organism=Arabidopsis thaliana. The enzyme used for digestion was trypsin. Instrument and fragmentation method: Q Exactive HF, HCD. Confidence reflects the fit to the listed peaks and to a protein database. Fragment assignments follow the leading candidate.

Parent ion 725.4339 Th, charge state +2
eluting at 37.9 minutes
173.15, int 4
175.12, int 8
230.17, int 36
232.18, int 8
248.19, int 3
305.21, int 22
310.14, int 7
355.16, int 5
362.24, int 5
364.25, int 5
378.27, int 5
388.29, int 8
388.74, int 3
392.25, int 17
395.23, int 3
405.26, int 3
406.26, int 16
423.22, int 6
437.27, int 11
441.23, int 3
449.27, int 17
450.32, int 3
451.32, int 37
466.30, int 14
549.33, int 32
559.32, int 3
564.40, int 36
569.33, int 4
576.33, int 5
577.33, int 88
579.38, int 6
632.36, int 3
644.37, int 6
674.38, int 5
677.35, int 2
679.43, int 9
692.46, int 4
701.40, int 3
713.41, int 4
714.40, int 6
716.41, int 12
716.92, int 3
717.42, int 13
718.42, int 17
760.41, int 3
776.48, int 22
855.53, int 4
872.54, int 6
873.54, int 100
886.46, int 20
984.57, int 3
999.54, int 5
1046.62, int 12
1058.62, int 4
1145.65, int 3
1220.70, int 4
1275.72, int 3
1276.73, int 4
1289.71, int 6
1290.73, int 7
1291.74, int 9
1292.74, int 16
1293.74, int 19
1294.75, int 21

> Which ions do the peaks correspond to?
- 451.32: y1
- 564.40: y2
- 679.43: y3
- 776.48: y4
- 388.74: y4^2
- 873.54: y5
- 437.27: y5^2
- 1058.62: y7
- 392.25: b1
- 449.27: b2
- 577.33: b3
- 674.38: b4
- 886.46: b6
- 999.54: b7
- 855.53: y5-H2O
- 984.57: y6-NH3
- 559.32: b3-H2O
- 364.25: a1
- 549.33: a3
- 716.92: p-NH3^2
- 310.14: internal PPD
- 423.22: internal PPDL
- 305.21: cleaved tag

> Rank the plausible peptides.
{"(+304.21)-SGQPPDLK(+304.21)": 0.99}

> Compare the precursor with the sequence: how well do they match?
Compared with the calculated m/z (725.4315), the error amounts to +3.3 ppm.